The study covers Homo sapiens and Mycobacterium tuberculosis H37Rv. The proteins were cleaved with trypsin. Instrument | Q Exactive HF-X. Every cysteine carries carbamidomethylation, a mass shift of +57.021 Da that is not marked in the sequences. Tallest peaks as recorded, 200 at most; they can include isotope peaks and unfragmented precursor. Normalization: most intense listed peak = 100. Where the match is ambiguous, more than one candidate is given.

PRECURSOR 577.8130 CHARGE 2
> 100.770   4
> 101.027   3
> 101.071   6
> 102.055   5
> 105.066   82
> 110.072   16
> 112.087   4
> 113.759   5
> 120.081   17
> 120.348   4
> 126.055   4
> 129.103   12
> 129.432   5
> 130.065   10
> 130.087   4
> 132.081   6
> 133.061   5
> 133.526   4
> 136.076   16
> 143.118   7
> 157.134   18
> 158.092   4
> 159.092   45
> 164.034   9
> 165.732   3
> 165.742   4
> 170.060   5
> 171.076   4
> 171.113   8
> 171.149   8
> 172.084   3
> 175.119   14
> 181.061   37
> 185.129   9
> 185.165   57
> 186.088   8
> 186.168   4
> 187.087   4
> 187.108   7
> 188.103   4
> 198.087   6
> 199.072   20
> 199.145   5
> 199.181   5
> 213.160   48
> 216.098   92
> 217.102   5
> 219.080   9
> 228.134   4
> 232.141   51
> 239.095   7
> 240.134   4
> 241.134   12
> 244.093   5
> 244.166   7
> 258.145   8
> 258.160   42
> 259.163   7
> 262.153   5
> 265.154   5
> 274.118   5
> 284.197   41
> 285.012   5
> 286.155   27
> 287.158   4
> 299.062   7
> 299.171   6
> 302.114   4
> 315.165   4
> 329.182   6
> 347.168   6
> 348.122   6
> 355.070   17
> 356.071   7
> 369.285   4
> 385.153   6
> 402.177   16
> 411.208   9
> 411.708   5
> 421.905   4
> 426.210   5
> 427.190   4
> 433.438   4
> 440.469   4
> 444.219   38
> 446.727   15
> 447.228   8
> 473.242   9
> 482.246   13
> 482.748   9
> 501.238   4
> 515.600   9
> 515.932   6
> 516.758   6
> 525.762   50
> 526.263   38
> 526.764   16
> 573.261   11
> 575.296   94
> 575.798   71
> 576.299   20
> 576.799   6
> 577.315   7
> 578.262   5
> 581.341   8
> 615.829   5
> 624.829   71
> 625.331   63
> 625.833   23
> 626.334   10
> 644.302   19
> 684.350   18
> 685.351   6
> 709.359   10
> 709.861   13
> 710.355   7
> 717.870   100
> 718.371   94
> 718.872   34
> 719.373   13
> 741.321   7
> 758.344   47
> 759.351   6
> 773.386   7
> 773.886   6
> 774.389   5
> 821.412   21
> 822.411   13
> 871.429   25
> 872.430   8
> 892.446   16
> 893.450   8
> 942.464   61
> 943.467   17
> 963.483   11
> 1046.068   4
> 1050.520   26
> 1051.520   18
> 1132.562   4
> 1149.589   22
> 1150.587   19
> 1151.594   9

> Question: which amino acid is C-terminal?
Arginine (R)

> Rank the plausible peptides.
1. VIAINAEPN[+0.9840]GR (confidence 99%)

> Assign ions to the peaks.
imm. E (102.055), imm. R-17 (112.087), y1-17 (158.092), y1 (175.119), a2 (185.165), a2 13C (186.168), b2 (213.160), y2 (232.141), b3 (284.197), AIN internal (299.171), y3 (347.168), y4-18 (426.210), y4-17 (427.190), y4 (444.219), y5 (573.261), y6 (644.302), y7-17 (741.321), y7 (758.344), y7 13C (759.351), y8 (871.429), y8 13C (872.430), y9 (942.464), y9 13C (943.467), b10-17 (963.483)

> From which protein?
Phosphoglucosamine mutase (glmM, P9WN41, Mycobacterium tuberculosis), residues 203 to 213.